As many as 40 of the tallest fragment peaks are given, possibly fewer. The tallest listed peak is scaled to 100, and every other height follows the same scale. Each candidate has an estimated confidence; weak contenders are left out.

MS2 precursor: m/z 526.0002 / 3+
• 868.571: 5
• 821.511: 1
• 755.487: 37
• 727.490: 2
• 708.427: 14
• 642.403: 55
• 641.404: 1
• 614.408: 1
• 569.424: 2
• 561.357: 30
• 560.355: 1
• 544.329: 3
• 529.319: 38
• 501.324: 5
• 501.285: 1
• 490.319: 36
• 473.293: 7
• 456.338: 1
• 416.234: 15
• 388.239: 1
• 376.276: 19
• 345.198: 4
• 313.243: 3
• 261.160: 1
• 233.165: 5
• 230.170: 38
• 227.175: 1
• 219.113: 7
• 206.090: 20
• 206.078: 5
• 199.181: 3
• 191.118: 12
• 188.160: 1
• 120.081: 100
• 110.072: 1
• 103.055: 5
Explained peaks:
376.276	y1 +K(+229.16)
490.319	y2 +N
561.357	y3 +A
708.427	y4 +F
821.511	y5 +I
345.198	b1 +(+229.16)-D
416.234	b2 +A
529.319	b3 +I
642.403	b4 +I
755.487	b5 +L
868.571	b6 +I
473.293	y2-NH3
544.329	y3-NH3
388.239	a2
501.324	a3
614.408	a4
727.490	a5
191.118	int FA-CO
199.181	int II-CO
219.113	int FA
227.175	int II
233.165	int IF-CO
261.160	int IF
120.081	immonium F
230.170	tag ion
Peptide: (+229.16)-DAIILIFANK(+229.16), probability 50%; alternatively (+229.16)-DALLLIFANK(+229.16), probability 50%
The I/L forms fit the peaks equally well.

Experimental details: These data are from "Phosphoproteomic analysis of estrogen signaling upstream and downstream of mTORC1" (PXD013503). The sample was obtained from Homo sapiens. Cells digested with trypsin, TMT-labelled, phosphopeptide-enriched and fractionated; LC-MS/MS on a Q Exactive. The sample: strain: MCF-7; material: cells; mixed conditions: estrogen; estrogen plus rapamycin. Instrument for these spectra: Q Exactive.